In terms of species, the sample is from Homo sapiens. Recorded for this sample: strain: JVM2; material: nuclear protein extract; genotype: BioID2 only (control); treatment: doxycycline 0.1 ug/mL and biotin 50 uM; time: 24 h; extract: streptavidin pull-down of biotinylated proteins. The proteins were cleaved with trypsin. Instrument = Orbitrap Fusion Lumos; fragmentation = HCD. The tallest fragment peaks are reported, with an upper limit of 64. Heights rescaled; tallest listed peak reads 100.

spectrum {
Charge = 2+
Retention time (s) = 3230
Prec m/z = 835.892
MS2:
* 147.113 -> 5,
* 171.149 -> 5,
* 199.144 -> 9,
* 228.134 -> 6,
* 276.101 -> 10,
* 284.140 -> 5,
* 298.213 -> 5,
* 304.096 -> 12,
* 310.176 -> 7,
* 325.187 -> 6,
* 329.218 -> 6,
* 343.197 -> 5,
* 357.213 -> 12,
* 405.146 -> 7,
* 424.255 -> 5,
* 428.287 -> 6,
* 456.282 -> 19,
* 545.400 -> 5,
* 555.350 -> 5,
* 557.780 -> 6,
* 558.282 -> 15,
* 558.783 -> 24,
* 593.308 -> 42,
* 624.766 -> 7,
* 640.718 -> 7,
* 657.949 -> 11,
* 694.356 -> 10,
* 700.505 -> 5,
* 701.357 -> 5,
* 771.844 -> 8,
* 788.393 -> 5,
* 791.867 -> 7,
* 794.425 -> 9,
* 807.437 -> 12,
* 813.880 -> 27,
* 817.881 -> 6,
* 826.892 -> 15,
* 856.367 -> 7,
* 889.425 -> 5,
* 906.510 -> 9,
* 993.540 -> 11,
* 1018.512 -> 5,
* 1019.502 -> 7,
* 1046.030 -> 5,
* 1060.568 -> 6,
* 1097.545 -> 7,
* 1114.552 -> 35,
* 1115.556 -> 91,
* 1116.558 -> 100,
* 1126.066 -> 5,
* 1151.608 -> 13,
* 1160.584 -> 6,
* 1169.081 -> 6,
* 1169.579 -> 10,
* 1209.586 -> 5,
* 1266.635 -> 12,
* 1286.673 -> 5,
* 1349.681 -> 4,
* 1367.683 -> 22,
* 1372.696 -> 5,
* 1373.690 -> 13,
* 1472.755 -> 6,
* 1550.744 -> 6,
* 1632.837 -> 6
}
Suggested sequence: C(cam)E(me)TDGTSVLTPWYK [90%]
PTMs: carbamidomethylation on C1 and methylation on E2
Chemical formula: C74H111N17O25S
Explained intensity: 25%
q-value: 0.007
Taxon: Homo sapiens
Peak assignments:
y4 593.308
y12 1367.683
parent-H2O^2 826.892
y10 1151.608
y11 1266.635
y6 807.437
b2 304.096
y8 993.540
a2 276.101
y5 694.356
y7 906.510
y2 310.176
b3 405.146
y1 147.113
y12-H2O 1349.681